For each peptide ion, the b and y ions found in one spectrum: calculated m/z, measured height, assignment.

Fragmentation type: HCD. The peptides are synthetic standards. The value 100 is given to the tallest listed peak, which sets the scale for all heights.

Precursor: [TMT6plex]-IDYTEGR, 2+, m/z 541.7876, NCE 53
175.119	52	y1
232.140	85	y2
343.254	22	b1
361.183	8	y3
458.281	100	b2
462.231	5	y4
621.345	11	b3
625.294	16	y5
722.392	2	b4
740.321	2	y6

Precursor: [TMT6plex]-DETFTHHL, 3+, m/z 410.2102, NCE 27
132.102	10	y1
203.614	2	y3(2+)
254.137	17	y4(2+)
269.161	72	y2
327.672	13	y5(2+)
345.197	31	b1
378.195	3	y6(2+)
406.220	25	y3
474.240	74	b2
480.735	4	b6(2+)
507.267	51	y4
549.264	6	b7(2+)
575.287	100	b3
654.336	23	y5
722.356	14	b4
823.404	4	b5
960.462	7	b6

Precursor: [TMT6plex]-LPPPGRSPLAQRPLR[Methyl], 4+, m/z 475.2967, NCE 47
189.135	25	y1
200.139	1	y3(2+)
302.219	3	y2
343.254	100	b1
399.271	13	y3
424.271	4	b6(2+)
434.280	1	y7(2+)
440.307	4	b2
454.609	3	y12(3+)
467.787	3	b7(2+)
482.806	4	y8(2+)
486.960	7	y13(3+)
519.311	5	y14(3+)
526.322	4	y9(2+)
572.856	2	b9(2+)
681.410	3	y12(2+)
729.936	2	y13(2+)

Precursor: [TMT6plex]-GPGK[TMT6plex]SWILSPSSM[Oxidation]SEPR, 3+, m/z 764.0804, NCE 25
175.119	7	y1
272.172	100	y2
287.192	9	b1
399.766	8	b4(2+)
401.214	3	y3
443.282	10	b5(2+)
453.703	6	y8(2+)
488.246	3	y4
497.219	4	y9(2+)
536.321	32	b6(2+)
592.863	68	b7(2+)
649.405	57	b8(2+)
692.921	75	b9(2+)
784.964	4	b11(2+)
828.480	3	b12(2+)
901.997	3	b13(2+)
906.399	30	y8
993.431	22	y9
1002.525	11	y16(2+)
1010.035	64	b15(2+)
1058.561	2	b16(2+)
1106.515	19	y10
1219.599	6	y11

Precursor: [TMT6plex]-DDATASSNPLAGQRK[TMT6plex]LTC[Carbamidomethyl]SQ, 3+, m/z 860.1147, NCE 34
147.076	9	y1
234.108	4	y2
345.197	84	b1
394.139	4	y3
460.224	100	b2
531.261	26	b3
561.319	4	y7(2+)
632.309	33	b4
653.859	5	y9(2+)
689.377	5	y10(2+)
703.346	30	b5
790.378	20	b6
794.446	38	y12(2+)
807.408	8	b14(2+)
851.467	14	y13(2+)
877.410	18	b7
894.983	7	y14(2+)
938.499	8	y15(2+)
965.529	17	y6
974.018	13	y16(2+)
991.453	63	b8
1024.541	13	y17(2+)
1042.579	4	b16(2+)
1060.060	39	y18(2+)
1117.573	18	y19(2+)
1272.627	7	b11
1306.710	11	y9
1377.747	8	y10
1587.884	9	y12

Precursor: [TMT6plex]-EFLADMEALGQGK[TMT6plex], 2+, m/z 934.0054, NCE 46
359.213	100	b1
376.276	11	y1
433.297	16	y2
506.281	46	b2
561.356	3	y3
618.377	10	y4
619.365	17	b3
690.402	7	b4
731.461	2	y5
802.498	2	y6
805.429	30	b5
936.470	4	b6
1065.512	5	b7
1136.550	2	b8

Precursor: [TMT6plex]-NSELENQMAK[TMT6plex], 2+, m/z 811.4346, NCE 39
344.213	59	b1
376.276	83	y1
431.245	33	b2
447.313	56	y2
560.288	100	b3
578.353	45	y3
673.372	43	b4
706.412	20	y4
802.414	58	b5
820.455	34	y5
916.457	36	b6
949.497	20	y6
1044.516	31	b7
1062.582	13	y7
1175.556	16	b8
1191.624	5	y8
1246.594	11	b9
1278.656	7	y9

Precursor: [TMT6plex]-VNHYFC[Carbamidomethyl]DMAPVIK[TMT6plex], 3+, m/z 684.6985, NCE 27
290.674	4	b3(2+)
343.244	44	y4(2+)
372.206	10	b4(2+)
376.276	16	y1
378.763	4	y5(2+)
443.282	1	b2
445.740	10	b5(2+)
489.360	26	y2
525.755	10	b6(2+)
580.340	10	b3
583.269	100	b7(2+)
588.428	9	y3
648.789	47	b8(2+)
684.307	60	b9(2+)
732.834	3	b10(2+)
743.404	7	b4
756.518	12	y5
782.368	2	b11(2+)
887.559	3	y6
890.472	3	b5
1002.586	2	y7
1162.616	2	y8
1165.530	1	b7
1296.570	2	b8
1367.607	7	b9

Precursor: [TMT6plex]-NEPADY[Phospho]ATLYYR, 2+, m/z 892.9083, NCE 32
175.119	28	y1
338.182	14	y2
344.213	38	b1
473.256	100	b2
501.246	21	y3
570.308	3	b3
614.330	7	y4
641.346	7	b4
656.784	4	y10(2+)
715.377	6	y5
756.373	42	b5
786.414	3	y6
999.402	5	b6
1029.444	34	y7
1070.439	5	b7
1144.471	4	y8
1171.487	5	b8
1215.508	5	y9
1284.571	7	b9
1312.561	58	y10
1441.604	2	y11
1447.634	7	b10
1610.698	7	b11

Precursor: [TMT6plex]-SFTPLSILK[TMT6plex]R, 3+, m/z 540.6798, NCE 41
175.119	50	y1
266.692	2	y2(2+)
317.202	22	b1
323.234	4	y3(2+)
379.776	3	y4(2+)
423.292	5	y5(2+)
464.271	32	b2
528.361	39	y7(2+)
532.377	5	y2
565.318	100	b3
578.884	13	y8(2+)
645.461	7	y3
652.419	15	y9(2+)
723.460	21	b9(2+)
758.545	5	y4
775.455	15	b5
862.487	24	b6
958.661	7	y6
975.571	7	b7
1055.714	42	y7
1088.655	5	b8
1156.761	4	y8

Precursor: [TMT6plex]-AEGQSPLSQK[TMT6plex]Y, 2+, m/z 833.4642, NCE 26
301.207	25	b1
430.250	47	b2
487.271	14	b3
539.339	24	y2
615.330	35	b4
667.398	16	y3
683.364	2	y10(2+)
702.362	63	b5
742.927	100	b10(2+)
754.430	27	y4
867.514	3	y5
912.499	17	b7
964.567	54	y6
999.531	9	b8
1051.599	27	y7
1127.589	11	b9
1179.657	5	y8
1236.679	30	y9
1365.721	19	y10